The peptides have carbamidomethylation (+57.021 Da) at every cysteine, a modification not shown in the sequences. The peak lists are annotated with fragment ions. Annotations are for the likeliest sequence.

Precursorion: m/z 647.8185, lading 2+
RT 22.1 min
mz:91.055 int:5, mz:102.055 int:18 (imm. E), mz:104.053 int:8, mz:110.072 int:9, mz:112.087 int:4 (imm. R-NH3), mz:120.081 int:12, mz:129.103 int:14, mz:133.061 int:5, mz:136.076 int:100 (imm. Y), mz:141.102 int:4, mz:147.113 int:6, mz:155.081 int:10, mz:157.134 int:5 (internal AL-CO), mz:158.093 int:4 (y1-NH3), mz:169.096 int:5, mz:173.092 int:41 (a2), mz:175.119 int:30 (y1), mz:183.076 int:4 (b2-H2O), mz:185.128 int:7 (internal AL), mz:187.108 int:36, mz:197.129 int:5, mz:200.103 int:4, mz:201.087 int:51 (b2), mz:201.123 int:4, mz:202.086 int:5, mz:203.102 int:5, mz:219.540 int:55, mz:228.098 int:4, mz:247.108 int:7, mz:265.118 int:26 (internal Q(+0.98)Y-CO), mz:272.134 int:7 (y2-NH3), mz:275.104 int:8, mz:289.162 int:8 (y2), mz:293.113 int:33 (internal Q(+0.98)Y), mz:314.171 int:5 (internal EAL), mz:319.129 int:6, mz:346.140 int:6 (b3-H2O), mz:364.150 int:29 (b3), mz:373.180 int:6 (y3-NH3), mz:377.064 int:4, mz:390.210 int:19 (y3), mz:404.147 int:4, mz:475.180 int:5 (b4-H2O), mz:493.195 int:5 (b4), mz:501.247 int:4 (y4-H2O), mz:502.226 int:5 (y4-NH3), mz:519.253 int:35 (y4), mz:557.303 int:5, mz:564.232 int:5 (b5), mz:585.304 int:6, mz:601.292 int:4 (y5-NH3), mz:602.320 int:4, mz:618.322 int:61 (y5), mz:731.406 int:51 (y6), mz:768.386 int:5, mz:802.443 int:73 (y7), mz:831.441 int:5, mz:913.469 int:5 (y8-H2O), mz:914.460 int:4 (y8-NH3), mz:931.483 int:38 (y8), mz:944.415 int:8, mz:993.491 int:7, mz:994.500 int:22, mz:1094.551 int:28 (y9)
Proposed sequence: AQ(+0.98)YEALVETNR
Match confidence: very high
PTMs: deamidation on Q2
Chemical formula: C55H87N15O21
Precursor mass error: +1.8 ppm
Bonds covered: 9 of 10
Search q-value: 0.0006
Measured neutral mass: 1293.622 Da
Residues the ladder does not order: A1-Q2

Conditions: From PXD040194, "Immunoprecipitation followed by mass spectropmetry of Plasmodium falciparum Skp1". The sample under study is from Plasmodium falciparum 3D7. Saponin-isolated asexual parasites lysed in NP-40 buffer; GFP-Trap immunoprecipitation; SDS elution, short-stacked SDS-PAGE band, in-gel trypsin digestion; LC-MS/MS on Q Exactive HF with HCD fragmentation; Proteome Discoverer/Sequest HT results. Digestion enzyme: trypsin. Acquisition: HCD on Q Exactive HF.